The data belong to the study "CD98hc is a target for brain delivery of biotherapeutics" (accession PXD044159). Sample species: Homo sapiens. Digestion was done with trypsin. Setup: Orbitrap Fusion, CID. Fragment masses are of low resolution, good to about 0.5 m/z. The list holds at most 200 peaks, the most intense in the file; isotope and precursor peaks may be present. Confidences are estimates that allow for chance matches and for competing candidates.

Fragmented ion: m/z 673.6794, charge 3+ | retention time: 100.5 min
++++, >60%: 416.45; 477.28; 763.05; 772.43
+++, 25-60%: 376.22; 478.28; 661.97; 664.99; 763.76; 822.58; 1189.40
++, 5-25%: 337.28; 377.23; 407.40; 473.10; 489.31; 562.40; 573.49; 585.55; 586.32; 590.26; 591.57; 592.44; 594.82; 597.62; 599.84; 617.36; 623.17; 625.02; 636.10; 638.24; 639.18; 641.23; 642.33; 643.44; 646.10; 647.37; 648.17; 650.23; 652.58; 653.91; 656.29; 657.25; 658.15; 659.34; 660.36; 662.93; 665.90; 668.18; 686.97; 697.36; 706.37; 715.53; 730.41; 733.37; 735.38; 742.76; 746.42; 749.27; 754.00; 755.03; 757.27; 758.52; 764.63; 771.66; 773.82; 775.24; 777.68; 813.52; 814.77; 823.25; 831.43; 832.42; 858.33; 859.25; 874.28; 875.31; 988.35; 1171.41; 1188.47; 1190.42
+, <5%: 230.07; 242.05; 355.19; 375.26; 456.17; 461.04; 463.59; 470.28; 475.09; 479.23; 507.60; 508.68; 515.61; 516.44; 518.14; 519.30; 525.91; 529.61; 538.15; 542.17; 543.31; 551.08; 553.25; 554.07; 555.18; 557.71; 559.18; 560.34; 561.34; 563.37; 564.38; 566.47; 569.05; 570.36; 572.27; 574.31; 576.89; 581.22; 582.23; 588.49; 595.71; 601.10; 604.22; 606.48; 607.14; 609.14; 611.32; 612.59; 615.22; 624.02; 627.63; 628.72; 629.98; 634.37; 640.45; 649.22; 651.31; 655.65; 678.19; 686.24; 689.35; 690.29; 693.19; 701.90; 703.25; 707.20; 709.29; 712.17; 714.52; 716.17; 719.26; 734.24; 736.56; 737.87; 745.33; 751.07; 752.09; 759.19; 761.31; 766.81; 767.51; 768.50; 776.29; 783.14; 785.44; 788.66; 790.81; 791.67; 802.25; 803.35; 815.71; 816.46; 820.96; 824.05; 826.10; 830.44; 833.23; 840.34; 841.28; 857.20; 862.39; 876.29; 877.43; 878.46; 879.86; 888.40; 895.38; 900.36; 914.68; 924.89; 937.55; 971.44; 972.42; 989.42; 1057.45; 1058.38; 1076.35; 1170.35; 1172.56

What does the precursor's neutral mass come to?
First m/z − 1.00728, then × 3: 2018.016 Da.

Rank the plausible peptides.
DIC[+57.0215]EEQVNSLPGSITK[+229.1629]
Match probability: 99%
Runners-up: n/a

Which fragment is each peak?
376.22 -> y1; 377.23 -> y1 M+1; 416.45 -> y6^2+; 477.28 -> y2; 478.28 -> y2 M+1; 518.14 -> b4; 573.49 -> y9^2+; 623.17 -> y10^2+; 706.37 -> b13-H2O^2+; 715.53 -> b13^2+; 763.05 -> b14-H2O^2+; 775.24 -> b6; 776.29 -> b6 M+1; 813.52 -> b15-H2O^2+ or y6-H2O; 822.58 -> b15^2+; 831.43 -> y6; 832.42 -> y6 M+1; 874.28 -> b7; 988.35 -> b8; 989.42 -> b8 M+1; 1188.47 -> b10

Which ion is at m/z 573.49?
The ion y9^2+ accounts for m/z 573.49: the last 9 residues (NSLPGSITK), charge 2+.

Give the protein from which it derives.
Complement C3 (C3, P01024), residues 1156 to 1171.

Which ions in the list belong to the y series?
y1, y2, y6, y9 and y10.

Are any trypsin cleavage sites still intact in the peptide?
Zero missed sites.